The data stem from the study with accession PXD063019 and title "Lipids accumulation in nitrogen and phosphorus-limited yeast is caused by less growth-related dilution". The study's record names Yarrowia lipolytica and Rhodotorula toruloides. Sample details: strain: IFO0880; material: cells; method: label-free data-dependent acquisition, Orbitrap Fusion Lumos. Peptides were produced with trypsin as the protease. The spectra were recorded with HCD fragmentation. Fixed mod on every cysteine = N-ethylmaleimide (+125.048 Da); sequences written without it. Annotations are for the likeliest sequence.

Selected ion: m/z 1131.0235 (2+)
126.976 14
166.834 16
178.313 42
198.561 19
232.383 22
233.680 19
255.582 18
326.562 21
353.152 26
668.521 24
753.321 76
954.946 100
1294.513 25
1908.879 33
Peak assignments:
- y19, 1908.88
- y19++, 954.95
- b3, 353.15
Call: HSQPPSMQGTASAASSPGYFPR, 0.60
Precursor neutral mass: 2260.032 Da